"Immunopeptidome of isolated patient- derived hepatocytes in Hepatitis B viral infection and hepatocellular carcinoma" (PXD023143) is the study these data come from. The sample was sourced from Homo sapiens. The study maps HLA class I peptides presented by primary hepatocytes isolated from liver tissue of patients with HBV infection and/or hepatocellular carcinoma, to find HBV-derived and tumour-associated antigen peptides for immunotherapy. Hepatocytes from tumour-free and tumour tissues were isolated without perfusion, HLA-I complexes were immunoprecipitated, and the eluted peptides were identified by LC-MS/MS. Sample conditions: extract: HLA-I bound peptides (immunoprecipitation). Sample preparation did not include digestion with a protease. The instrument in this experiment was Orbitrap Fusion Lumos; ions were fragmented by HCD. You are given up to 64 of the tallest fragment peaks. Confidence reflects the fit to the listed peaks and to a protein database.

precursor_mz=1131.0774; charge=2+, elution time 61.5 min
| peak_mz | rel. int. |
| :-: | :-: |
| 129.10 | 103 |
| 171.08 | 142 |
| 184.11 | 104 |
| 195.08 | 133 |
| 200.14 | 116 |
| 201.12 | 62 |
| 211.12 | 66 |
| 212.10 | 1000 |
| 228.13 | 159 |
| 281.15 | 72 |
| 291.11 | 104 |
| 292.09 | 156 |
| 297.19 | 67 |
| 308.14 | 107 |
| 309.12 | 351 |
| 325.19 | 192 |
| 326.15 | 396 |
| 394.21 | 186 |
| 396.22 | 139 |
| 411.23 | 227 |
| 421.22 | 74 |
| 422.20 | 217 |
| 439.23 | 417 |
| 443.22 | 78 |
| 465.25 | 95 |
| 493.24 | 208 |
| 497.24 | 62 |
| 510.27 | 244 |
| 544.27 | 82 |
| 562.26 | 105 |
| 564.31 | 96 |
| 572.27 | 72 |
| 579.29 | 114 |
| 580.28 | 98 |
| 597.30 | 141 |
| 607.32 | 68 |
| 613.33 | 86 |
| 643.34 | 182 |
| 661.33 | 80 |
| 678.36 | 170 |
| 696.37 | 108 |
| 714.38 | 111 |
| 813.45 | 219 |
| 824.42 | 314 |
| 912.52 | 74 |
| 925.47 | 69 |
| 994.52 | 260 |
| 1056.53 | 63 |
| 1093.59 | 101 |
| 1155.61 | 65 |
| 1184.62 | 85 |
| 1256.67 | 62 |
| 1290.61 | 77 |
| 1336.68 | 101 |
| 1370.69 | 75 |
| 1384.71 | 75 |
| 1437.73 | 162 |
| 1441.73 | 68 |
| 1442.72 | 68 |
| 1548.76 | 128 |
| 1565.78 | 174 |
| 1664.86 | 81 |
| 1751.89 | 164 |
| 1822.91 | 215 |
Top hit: NPNIASVQTNEVGLKQADTVY
Match probability: 99%
Chemical formula: C97H157N27O35
Theoretical neutral mass: 2260.1335 Da
Explained intensity: 67%
Cleavages seen: 11 of 20
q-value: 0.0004
Protein match: Carbamoyl-phosphate synthase [ammonia], mitochondrial (CPS1, P31327)
Position in protein: 463-483
Residues whose order the peaks leave open: N1-P2, Q8-T9, N10-E11, G13-L14, K15-T19, V20-Y21
Ion assignments:
| m/z | ion |
|---|---|
| 281.15 | y2 |
| 994.52 | y9 |
| 1093.59 | y10 |
| 1336.68 | y12 |
| 1565.78 | y14 |
| 1664.86 | y15 |
| 1751.89 | y16 |
| 1822.91 | y17 |
| 212.10 | b2 |
| 326.15 | b3 |
| 439.23 | b4 |
| 510.27 | b5 |
| 597.30 | b6 |
| 696.37 | b7 |
| 925.47 | b9 |
| 1437.73 | b14 |
| 1548.76 | y14-NH3 |
| 195.08 | b2-NH3 |
| 308.14 | b3-H2O |
| 309.12 | b3-NH3 |
| 421.22 | b4-H2O |
| 422.20 | b4-NH3 |
| 493.24 | b5-NH3 |
| 579.29 | b6-H2O |
| 580.28 | b6-NH3 |
| 678.36 | b7-H2O |
| 184.11 | a2 |
| 411.23 | a4 |
| 200.14 | NI-CO internal |
| 201.12 | TV internal |
| 228.13 | NI internal |
| 325.19 | PNI internal |
| 396.22 | PNIA internal |
| 443.22 | VQTN internal |